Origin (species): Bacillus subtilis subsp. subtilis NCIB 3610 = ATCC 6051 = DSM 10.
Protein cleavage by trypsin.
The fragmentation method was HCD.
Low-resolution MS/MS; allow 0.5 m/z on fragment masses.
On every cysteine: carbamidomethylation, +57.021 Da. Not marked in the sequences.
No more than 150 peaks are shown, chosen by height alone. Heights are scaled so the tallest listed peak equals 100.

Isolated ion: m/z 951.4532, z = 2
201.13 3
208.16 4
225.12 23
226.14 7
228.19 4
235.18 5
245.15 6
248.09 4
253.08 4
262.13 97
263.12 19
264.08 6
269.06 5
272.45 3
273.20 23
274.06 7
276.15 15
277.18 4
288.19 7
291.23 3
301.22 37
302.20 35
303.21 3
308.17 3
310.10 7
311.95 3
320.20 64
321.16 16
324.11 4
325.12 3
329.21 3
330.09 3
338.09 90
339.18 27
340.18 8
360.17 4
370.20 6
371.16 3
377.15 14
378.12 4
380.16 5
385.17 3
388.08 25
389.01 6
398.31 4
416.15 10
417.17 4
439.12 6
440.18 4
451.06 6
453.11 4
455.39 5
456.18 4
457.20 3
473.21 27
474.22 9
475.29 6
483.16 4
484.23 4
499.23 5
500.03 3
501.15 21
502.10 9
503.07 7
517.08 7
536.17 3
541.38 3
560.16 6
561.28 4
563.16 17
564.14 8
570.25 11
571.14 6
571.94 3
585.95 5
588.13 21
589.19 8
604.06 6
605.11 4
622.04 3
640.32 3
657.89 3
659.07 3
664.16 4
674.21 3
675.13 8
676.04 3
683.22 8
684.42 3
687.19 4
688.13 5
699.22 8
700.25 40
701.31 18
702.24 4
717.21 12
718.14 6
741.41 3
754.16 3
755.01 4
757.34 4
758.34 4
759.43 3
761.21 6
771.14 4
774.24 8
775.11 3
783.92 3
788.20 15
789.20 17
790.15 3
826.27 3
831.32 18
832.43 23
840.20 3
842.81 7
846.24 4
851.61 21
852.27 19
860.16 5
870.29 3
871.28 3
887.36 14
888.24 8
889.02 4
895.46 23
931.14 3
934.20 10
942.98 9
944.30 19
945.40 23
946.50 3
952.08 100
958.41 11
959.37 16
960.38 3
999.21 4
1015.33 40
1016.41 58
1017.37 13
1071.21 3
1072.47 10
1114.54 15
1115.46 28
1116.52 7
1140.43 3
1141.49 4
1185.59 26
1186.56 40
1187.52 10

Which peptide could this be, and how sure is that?
ISHYSEAVALMHWDSR [almost certain]

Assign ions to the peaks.
201.13 b2
262.13 y2
310.10 a3
320.20 b3-H2O
338.09 b3
377.15 y3
378.12 y3 isotope
473.21 a4
483.16 b4-H2O
501.15 b4
502.10 b4 isotope
560.16 a5
563.16 y4
564.14 y4 isotope
570.25 b5-H2O
571.14 b5-H2O isotope
588.13 b5
589.19 b5 isotope
683.22 y5-NH3
699.22 b6-H2O
700.25 y5
701.31 y5 isotope
717.21 b6
718.14 b6 isotope
788.20 b7
831.32 y6
851.61 y14 2+
887.36 b8
888.24 b8 isotope
944.30 y7
958.41 b9
1015.33 y8
1114.54 y9
1185.59 y10